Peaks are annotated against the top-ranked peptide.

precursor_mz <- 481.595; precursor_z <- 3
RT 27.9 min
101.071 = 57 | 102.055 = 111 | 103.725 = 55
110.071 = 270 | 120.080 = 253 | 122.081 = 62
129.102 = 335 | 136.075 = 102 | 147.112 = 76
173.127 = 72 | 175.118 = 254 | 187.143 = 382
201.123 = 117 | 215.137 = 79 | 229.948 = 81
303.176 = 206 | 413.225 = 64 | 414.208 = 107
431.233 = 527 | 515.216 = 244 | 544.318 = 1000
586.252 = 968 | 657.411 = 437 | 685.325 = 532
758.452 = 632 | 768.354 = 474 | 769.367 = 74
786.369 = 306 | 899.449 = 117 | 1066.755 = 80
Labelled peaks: 175.12 is y1 +R | 303.18 is y2 +Q | 431.23 is y3 +Q | 544.32 is y4 +L | 657.41 is y5 +L | 758.45 is y6 +T | 515.22 is b4 | 586.25 is b5 +A | 685.33 is b6 +V | 786.37 is b7 +T | 899.45 is b8 +L | 413.23 is y3-H2O | 414.21 is y3-NH3 | 768.35 is b7-H2O | 173.13 is int VT-CO | 187.14 is int TL-CO | 201.12 is int VT | 215.14 is int TL | 101.07 is immonium Q | 102.06 is immonium E
Likeliest peptide: NRDEAVTLLQQR
Reliability: 0.99
Calculated mass: 1441.7637 Da; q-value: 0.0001; Source protein: Protein-glutamate methylesterase/protein-glutamine glutaminase 1 (cheB1, Q9KQD8); Taxon: Vibrio cholerae; Order not shown by the fragments: N1-E4

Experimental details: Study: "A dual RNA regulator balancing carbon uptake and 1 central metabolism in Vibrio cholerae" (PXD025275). The origin of the sample is Vibrio cholerae O1 biovar El Tor str. N16961. Co-immunoprecipitation proteomics to identify proteins binding the small protein VcdP in Vibrio cholerae. Wild-type cells carrying an empty vector control or a SPA-tagged VcdP over-expression plasmid were pulled down with anti-FLAG antibody, in three replicates each. The digest was prepared with trypsin. Acquisition: HCD on Q Exactive Plus.